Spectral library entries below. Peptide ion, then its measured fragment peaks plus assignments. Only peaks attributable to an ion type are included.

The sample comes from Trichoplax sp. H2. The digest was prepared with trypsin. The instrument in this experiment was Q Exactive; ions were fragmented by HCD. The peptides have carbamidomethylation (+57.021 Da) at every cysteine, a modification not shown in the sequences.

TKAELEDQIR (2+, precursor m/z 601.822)
pk 973.496 100 y8
pk 84.081 94 K-NH3 immonium
pk 86.097 59 L/I immonium
pk 84.045 54 E-H2O immonium
pk 230.150 49 b2
pk 175.119 42 y1
pk 902.451 36 y7
pk 101.071 30 Q immonium
pk 416.259 28 y3
pk 773.411 26 y6
pk 102.055 26 E immonium
pk 660.329 24 y5
pk 212.140 16 b2-H2O
pk 531.287 9 y4
pk 283.177 8 b3-H2O
pk 129.112 8 R immonium
pk 551.298 7 y9++
pk 158.092 6 y1-NH3
pk 301.188 5 b3
How sure: 0.95

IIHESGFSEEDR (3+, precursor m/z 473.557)
pk 86.097 100 L/I immonium
pk 120.081 55 F immonium
pk 175.119 36 y1
pk 110.071 17 H immonium
pk 419.187 17 y3
pk 102.055 13 E immonium
pk 84.045 12 E-H2O immonium
pk 290.145 10 y2
pk 548.229 10 y4
pk 635.263 9 y5
pk 199.180 6 a2
pk 158.093 5 y1-NH3
pk 637.326 5 b6
pk 112.087 4 R-NH3 immonium
pk 364.233 4 b3
pk 530.224 2 y4-H2O
pk 493.277 2 b4
pk 411.158 2 HESG internal
pk 88.039 1 D immonium
How sure: 0.99